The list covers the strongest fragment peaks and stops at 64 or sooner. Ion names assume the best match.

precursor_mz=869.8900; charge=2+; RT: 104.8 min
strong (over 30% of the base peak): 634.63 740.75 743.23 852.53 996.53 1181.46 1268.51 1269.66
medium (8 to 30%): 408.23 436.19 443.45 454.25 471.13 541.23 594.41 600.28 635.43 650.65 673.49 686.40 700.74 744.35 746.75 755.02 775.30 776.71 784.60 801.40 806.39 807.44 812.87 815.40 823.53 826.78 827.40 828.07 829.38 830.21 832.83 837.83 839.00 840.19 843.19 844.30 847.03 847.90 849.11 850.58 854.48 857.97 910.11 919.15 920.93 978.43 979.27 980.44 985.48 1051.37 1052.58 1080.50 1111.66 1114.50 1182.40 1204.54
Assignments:
743.23  y7
436.19  y9++ +GA
985.48  y10 +N
1114.50  y11 +E
1268.51  y13 +PG
634.63  y13++
471.13  b5
996.53  b11
454.25  b5-NH3
978.43  b11-H2O
744.35  y7 isotope
1269.66  y13 isotope
Ranking:
#1 GENGLPGENGAP(+15.99)GPM(+15.99)GPR	15%
#2 GENGLPGENGAP(+15.99)GP(+15.99)MGPR	10%
#3 GENGLPGENGAP(+15.99)GPMGP(+15.99)R	10%
Too few site-determining ions to place the modification firmly.

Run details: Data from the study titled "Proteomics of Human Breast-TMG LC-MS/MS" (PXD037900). Experimental condition: organism: Homo sapiens; material: decellularized breast tissue extracellular matrix; method: nanoLC-MS/MS, LTQ-Orbitrap Elite. The digestion used trypsin. Fragmentation was done with CID. Fragments were measured at unit resolution, so match them within 0.5 m/z.